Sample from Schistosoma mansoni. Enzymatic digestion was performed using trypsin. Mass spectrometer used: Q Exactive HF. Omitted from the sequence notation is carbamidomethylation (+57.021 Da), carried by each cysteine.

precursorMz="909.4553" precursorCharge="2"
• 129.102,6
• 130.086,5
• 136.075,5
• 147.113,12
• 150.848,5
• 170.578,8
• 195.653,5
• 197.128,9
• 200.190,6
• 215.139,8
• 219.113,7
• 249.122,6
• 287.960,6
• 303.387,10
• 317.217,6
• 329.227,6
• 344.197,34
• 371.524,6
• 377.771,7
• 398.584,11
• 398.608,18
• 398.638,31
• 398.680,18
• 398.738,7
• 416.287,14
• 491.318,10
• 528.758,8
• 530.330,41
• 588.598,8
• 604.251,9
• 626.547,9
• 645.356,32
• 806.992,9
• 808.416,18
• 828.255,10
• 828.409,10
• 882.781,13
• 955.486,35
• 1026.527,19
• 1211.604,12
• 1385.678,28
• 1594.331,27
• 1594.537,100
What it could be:
1. LTFASSGQAFYN(+0.98)NVAVK, 75%
2. LTFASSGQAFYNN(+0.98)VAVK, 20%
Protein match: F-ATPase delta subunit (C4QJA1)
Location: 30-46
Taxon: Schistosoma mansoni
Marked peaks, taking the likeliest candidate:
530.330 y5
955.486 y8
344.197 b3-H2O
645.356 y6
1385.678 y13
1026.527 y9
808.416 y7
416.287 y4
1211.604 y11
147.113 y1
197.128 b2-H2O
215.139 b2
219.113 internal-FA
317.217 y3
129.102 y1-H2O
249.122 internal-TF
136.075 imm(Y)
130.086 y1-NH3